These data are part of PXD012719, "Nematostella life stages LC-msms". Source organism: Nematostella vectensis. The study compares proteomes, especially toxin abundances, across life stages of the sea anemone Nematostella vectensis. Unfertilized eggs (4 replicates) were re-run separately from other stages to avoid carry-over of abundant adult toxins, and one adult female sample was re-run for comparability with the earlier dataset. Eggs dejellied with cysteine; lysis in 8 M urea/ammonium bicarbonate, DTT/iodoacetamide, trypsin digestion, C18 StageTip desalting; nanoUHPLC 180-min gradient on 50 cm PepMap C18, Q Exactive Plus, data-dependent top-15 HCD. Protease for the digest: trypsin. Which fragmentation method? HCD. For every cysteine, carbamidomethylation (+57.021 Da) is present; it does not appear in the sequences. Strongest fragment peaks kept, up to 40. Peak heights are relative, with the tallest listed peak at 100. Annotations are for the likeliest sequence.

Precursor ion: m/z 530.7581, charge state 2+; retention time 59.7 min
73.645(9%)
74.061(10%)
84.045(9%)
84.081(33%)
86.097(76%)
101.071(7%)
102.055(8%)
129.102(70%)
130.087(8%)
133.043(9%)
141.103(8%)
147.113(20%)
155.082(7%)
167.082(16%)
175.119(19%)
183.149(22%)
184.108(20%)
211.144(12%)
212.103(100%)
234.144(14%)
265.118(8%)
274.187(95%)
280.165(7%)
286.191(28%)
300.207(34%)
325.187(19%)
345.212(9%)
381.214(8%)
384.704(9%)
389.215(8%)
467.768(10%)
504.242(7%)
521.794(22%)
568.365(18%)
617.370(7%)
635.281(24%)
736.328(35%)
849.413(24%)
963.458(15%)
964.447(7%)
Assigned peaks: y1 (175.119) | y2 (274.187) | y3 (389.215) | y4 (504.242) | y5 (635.281) | y6 (736.328) | y7 (849.413) | y8 (963.458) | b2 (212.103) | b3 (325.187) | a2 (184.108) | immonium T (74.061) | immonium L/I (86.097)
Best candidate: PNLTMDDVR (0.99)
Formula: C43H73N13O16S
Calculated monoisotopic mass: 1059.5019 Da
Precursor mass error: -0.2 ppm
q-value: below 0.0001
Protein: Uncharacterized protein (NEMVEDRAFT_v1g243450, A7S7W7)
Taxon: Nematostella vectensis
Precursor neutral mass: 1059.502 Da
Order taken from the database: none